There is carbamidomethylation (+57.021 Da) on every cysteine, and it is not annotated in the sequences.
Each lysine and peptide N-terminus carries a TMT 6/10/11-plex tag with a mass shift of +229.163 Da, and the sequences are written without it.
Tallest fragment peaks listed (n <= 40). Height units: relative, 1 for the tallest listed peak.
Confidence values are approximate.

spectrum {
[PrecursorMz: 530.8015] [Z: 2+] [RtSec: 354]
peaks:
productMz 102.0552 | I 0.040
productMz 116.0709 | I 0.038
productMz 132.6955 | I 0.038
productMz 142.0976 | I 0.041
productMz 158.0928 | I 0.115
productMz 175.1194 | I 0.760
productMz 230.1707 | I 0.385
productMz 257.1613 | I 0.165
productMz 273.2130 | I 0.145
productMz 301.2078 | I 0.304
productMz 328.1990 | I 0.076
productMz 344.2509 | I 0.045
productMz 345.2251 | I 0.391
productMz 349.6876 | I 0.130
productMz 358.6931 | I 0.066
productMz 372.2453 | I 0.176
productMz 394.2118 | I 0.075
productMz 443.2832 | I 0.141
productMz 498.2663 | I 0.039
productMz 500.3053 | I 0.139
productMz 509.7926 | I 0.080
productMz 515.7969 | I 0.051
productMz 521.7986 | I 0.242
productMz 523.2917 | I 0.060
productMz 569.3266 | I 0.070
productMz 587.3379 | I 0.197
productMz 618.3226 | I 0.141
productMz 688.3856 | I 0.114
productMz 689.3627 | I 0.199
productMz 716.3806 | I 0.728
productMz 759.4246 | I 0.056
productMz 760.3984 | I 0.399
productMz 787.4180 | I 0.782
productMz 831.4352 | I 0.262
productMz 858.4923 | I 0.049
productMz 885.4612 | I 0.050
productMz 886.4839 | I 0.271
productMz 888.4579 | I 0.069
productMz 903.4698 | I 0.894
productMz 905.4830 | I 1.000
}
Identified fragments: 175.1194: y1 +R, 345.2251: y3 +AV, 618.3226: y6 +GSE, 689.3627: y7 +A, 760.3984: y8 +A, 301.2078: b1 +A, 372.2453: b2 +A, 443.2832: b3 +A, 500.3053: b4 +G, 587.3379: b5 +S, 716.3806: b6 +E, 787.4180: b7 +A, 886.4839: b8 +V, 158.0928: y1-NH3, 257.1613: y2-NH3, 328.1990: y3-NH3, 569.3266: b5-H2O, 273.2130: a1, 344.2509: a2, 688.3856: a6, 759.4246: a7, 858.4923: a8, 521.7986: prec-H2O++, 102.0552: immonium E, 230.1707: tag ion
Plausible peptides:
  AAAGSEAVR: 99%
PTMs: only the fixed ones
Monoisotopic mass: 1059.5876 Da
Error: +0.8 ppm
Bond coverage: 8 of 8
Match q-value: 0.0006
Source protein: cGMP-dependent protein kinase (CPKG1, Q695H0)
Taxon: Chlamydomonas reinhardtii
Neutral mass: 1059.588 Da
Order taken from the database: none

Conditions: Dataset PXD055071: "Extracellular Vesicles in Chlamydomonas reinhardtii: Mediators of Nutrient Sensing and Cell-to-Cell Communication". Species sampled: Chlamydomonas reinhardtii. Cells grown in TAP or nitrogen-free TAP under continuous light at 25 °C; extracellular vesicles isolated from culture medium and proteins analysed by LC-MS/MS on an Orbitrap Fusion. Recorded for this sample: material: extracellular vesicles from culture medium. Proteolysis: trypsin. Spectra were recorded on Orbitrap Fusion using HCD fragmentation.